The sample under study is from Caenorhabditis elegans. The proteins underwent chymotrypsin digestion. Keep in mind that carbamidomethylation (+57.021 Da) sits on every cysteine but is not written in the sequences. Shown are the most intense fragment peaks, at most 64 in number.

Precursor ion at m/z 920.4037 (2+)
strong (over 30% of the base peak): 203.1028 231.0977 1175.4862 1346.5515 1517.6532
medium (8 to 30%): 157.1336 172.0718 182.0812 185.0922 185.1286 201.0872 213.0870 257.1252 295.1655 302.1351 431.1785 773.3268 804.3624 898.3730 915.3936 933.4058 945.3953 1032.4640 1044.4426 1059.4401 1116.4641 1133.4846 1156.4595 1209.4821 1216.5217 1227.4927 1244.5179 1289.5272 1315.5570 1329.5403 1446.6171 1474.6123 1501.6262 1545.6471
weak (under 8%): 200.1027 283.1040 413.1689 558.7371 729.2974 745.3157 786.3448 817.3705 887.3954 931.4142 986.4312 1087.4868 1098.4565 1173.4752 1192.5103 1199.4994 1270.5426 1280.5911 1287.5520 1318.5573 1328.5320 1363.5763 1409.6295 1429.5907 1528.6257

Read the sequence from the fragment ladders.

With m/z 920.4037 and charge 2+, the precursor has a neutral mass of 1838.793 Da.

In the y series, reading runs from the C-terminus and begins at water plus a proton (19.018):
y1 182.0812: +163.0634 = Y
y2 295.1655: +113.0843 = L/I
y ion 1280.5911: +985.4256 = residues left unassigned
y ion 1409.6295: +129.0384 = E
Remainder from the last y ion to MH+: 430.17 = residues left unassigned

The b-ion series, read from the N-terminus, with a start of 1.007 (one proton):
b2 231.0977: +230.0904 = a gap, perhaps E + T, or M + V
b3 302.1351: +71.0374 = A
b4 431.1785: +129.0434 = E
b ion 817.3705: +386.1920 = residues left unassigned
b ion 931.4142: +114.0437 = N
b ion 1175.4862: +244.0720 = a gap, perhaps D + E, or M(+15.99) + P
b ion 1289.5272: +114.0410 = N
b ion 1346.5515: +57.0243 = G
b ion 1474.6123: +128.0608 = Q
b ion 1545.6471: +71.0348 = A
Step from the last b ion to MH+ less water: 276.14 = a gap, perhaps L/I + Y

Across the two ladders, b 817.3705 to the complement of y 1280.5911: 257.15 = a gap, perhaps E + K, or R + T

Sequence with mass gaps: [gap 230.0904]AEE[gap 257.15]N[gap 244.0720]NGQALY. I and L are not distinguished.

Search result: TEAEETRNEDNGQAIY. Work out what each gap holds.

TE accounts for the 230.0904 gap (calc. 230.090).
TR accounts for the 257.15 gap (calc. 257.149).
ED accounts for the 244.0720 gap (calc. 244.070).
The whole peptide comes to 1838.792 Da, against 1838.793 measured.

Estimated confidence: 99%
Annotated peaks: internal AI-CO (157.13); internal NG (172.07); y(1) (182.08); internal AI (185.13); internal QA (200.10); internal EA (201.09); a(2) (203.10); b(2)-H2O (213.09); b(2) (231.10); internal GQA (257.13); y(2) (295.17); b(3) (302.14); b(4)-H2O (413.17); b(4) (431.18); b(13)-NH3 2+ (729.30); b(14) 2+ (773.33); b(7) (817.37); b(8) (931.41); b(10) (1175.49); y(11) (1280.59); b(11) (1289.53); a(12) (1318.56); b(12)-H2O (1328.53); b(12) (1346.55); y(12) (1409.63); a(13) (1446.62); b(13) (1474.61); a(14) (1517.65); b(14)-NH3 (1528.63); b(14) (1545.65)